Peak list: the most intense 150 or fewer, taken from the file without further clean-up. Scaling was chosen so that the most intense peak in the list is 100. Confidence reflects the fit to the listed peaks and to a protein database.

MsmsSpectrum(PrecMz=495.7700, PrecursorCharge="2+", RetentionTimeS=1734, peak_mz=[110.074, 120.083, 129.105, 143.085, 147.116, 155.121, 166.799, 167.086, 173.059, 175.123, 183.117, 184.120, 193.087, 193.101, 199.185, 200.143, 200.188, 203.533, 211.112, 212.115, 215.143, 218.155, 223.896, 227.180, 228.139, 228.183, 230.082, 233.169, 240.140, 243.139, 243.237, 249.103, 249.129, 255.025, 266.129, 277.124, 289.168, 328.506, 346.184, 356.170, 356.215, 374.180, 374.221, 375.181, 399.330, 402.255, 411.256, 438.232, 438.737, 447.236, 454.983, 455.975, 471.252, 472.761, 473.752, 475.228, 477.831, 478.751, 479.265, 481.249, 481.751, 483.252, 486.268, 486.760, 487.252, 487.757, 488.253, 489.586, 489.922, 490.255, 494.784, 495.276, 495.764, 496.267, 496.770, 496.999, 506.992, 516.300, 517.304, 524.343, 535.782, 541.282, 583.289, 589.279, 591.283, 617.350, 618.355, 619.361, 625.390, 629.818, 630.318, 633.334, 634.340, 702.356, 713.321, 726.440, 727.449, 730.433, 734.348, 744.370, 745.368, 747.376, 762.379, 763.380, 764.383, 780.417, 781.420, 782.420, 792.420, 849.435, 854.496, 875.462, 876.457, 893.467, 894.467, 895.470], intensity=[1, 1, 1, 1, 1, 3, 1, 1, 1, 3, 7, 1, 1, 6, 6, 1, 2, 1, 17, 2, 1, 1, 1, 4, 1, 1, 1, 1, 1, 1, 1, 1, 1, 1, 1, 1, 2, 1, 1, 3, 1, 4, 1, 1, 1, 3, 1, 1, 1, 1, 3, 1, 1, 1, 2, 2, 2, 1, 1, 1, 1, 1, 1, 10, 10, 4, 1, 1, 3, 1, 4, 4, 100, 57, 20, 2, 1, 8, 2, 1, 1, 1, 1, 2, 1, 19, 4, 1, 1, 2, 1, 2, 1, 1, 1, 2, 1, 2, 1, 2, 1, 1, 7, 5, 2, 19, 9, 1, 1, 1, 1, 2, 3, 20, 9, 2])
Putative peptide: PIYTNIGGR
Est. probability: 60%
Assignments: [(893.467, "y8"), (762.379, "y7-H2O"), (875.462, "y8-H2O"), (876.457, "y8-NH3"), (438.232, "y8-H2O++"), (486.760, "prec-H2O++"), (487.252, "prec-NH3++"), (438.737, "y8-H2O++ M+1"), (487.757, "prec-NH3++ M+1"), (763.380, "y7-H2O M+1"), (764.383, "y7-H2O M+2"), (894.467, "y8 M+1"), (895.470, "y8 M+2")]

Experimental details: Species: Homo sapiens. Fragmentation mode: HCD.